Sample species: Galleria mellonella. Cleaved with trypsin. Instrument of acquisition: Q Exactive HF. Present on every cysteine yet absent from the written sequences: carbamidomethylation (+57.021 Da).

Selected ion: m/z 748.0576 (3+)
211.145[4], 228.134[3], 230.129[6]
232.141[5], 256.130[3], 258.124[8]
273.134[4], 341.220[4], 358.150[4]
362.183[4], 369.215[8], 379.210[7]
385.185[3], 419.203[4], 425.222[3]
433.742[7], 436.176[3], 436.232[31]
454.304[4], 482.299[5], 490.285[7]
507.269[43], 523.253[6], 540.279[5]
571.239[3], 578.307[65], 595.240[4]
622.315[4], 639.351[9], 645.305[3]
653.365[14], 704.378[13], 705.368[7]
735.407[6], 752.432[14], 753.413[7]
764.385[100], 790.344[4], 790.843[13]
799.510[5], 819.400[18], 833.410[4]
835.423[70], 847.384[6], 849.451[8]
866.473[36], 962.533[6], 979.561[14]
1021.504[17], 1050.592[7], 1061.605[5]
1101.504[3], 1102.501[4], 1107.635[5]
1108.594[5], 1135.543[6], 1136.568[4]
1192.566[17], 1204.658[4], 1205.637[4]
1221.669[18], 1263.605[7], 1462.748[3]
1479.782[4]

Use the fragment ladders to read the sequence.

Precursor at m/z 748.0576 and 3+, hence neutral mass 2241.151 Da.

Reading the y ions from the C-terminus, with water plus a proton (19.018) as the start:
y2 232.141: +213.123 = maybe G + R, or N + V; order not shown
y3 379.210: +147.069 = F
y4 436.232: +57.022 = G
y5 507.269: +71.037 = A
y6 578.307: +71.038 = A
y7 764.385: +186.078 = W
y8 835.423: +71.038 = A
y9 1021.504: +186.081 = W
y10 1135.543: +114.039 = N
y11 1192.566: +57.023 = G
y12 1263.605: +71.039 = A
Taking the last y ion from MH+ leaves 978.55 = a gap (residues unknown)

For the b series, read from the N-terminus and start from a proton (1.007):
b2 211.145: +210.138 = maybe L/I + P; order not shown
b4 369.215: +158.070 = maybe A + S, or G + T; order not shown
b5 482.299: +113.084 = L/I
b7 653.365: +171.066 = maybe G + N; order not shown
b8 752.432: +99.067 = V
b9 866.473: +114.041 = N
b10 979.561: +113.088 = L/I
b11 1050.592: +71.031 = A
b13 1221.669: +171.077 = maybe G + N; order not shown

Combined: (210.138 Da)(158.070 Da)L(171.066 Da)VNLAGNWAWAAGF(213.123 Da). These steps give only the mass of each gap. Each L may be isoleucine.

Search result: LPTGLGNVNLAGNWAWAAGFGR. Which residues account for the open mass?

The gap of 210.138 is LP, calculated 210.137.
The gap of 158.070 is TG, calculated 158.069.
The gap of 171.066 is GN, calculated 171.064.
The gap of 213.123 is GR, calculated 213.123.
Peptide mass: 2241.144 Da (calculated).

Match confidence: near certain
Peak labels: b2+ (211.145) | NL internal (228.134) | WA-CO internal (230.129) | y2+ (232.141) | PTG internal (256.130) | WA internal (258.124) | a4+ (341.220) | GNW internal (358.150) | y3-NH3+ (362.183) | b4+ (369.215) | y3+ (379.210) | GNVN internal (385.185) | y4-NH3+ (419.203) | y4+ (436.232) | a5+ (454.304) | b5+ (482.299) | y5+ (507.269) | PTGLGN internal (540.279) | y6+ (578.307) | b7+ (653.365) | b8-NH3+ (735.407) | b8+ (752.432) | y7+ (764.385) | y8+ (835.423) | b9-NH3+ (849.451) | b9+ (866.473) | b10-NH3+ (962.533) | b10+ (979.561) | y9+ (1021.504) | b11+ (1050.592) | y10+ (1135.543) | y11+ (1192.566) | b13+ (1221.669) | y12+ (1263.605)